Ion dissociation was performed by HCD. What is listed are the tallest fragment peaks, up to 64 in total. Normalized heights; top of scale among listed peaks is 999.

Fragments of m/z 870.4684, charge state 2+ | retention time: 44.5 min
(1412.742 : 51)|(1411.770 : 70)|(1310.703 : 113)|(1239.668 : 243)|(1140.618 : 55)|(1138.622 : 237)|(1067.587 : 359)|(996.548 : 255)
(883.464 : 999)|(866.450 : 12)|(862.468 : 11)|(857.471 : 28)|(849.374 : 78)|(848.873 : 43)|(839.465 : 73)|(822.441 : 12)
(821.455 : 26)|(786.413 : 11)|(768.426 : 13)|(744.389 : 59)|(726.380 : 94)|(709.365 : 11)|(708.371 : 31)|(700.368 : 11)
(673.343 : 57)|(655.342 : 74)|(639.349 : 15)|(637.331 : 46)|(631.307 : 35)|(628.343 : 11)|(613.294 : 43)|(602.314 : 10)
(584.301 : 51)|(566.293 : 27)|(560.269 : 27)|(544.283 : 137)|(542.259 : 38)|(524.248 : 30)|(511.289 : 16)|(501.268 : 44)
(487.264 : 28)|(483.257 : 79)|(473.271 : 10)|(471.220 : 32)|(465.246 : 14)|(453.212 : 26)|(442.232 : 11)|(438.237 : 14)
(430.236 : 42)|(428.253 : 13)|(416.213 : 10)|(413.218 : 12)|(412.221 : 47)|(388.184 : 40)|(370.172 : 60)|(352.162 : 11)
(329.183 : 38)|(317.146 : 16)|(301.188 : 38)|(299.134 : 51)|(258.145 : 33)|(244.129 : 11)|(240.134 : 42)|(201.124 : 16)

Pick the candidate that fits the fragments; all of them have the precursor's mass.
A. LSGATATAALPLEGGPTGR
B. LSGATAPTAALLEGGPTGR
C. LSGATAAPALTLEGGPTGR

The answer is LSGATATAALPLEGGPTGR, option A. Match counts for b and y ions: 20 for A, 11 for B and 11 for C.

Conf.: confident
Assigned peaks: 201.124 is b2, 240.134 is b3-H2O, 244.129 is internal ATA, 258.145 is b3, 301.188 is a4, 317.146 is internal SGAT, 329.183 is b4, 412.221 is b5-H2O, 413.218 is y4-NH3, 430.236 is b5, 442.232 is y9(2+), 473.271 is a6, 483.257 is b6-H2O, 487.264 is y5, 501.268 is b6, 544.283 is y6, 584.301 is b7-H2O, 602.314 is b7, 655.342 is b8-H2O, 673.343 is b8, 726.380 is b9-H2O, 744.389 is b9, 786.413 is y8, 839.465 is b10-H2O, 857.471 is b10, 883.464 is y9, 996.548 is y10, 1067.587 is y11, 1138.622 is y12, 1239.668 is y13, 1310.703 is b15, 1411.770 is y15